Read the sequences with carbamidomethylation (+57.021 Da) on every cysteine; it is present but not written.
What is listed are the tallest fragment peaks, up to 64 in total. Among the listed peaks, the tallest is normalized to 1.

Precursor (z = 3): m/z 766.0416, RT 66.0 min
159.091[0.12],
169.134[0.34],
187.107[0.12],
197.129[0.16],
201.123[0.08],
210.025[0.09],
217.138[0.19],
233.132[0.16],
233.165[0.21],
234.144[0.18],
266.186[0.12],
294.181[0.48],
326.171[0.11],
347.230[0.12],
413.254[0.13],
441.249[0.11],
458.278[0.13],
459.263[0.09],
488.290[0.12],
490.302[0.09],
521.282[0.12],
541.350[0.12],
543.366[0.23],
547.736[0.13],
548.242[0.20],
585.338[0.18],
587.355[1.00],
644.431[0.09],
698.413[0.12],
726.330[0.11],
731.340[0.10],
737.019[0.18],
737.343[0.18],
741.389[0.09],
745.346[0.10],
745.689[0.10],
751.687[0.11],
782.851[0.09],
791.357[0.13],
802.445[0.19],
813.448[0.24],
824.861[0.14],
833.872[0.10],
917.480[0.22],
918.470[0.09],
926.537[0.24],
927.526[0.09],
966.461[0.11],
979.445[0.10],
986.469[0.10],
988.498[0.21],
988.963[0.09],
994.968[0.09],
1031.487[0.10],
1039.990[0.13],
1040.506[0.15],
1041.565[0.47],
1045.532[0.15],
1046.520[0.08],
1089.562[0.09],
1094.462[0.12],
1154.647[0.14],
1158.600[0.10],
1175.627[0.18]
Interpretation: VSLERLDLDLTADSQPPVFK and an iron(III) ion in place of three protons (+52.911 Da), position not fixed by the fragments (prob. 90%)
Protein: Transcription intermediary factor 1-beta (TRIM28, Q13263); Residues: 488-507; Species: Homo sapiens; Observed mass: 2295.103 Da
Peaks accounted for:
b2 187.107
y3^2 197.129
y2 294.181
internal PPVF 441.249
y4 490.302
b9^2 547.736
b5 585.338
y5 587.355
b6 698.413
b14-NH3^2 782.851
b14^2 791.357
y7 802.445
b7 813.448
y8 917.480
b8 926.537
y9 988.498
y18-H2O^2 1046.520
y10 1089.562
b9 1094.462

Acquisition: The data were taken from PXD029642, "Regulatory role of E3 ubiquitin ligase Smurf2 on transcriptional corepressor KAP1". The sample is from Homo sapiens. Sample details: strain: HEK293T; material: cells; genotype: FLAG-KAP1 overexpression. Proteins were digested with trypsin. Run on Q Exactive, fragmented with HCD.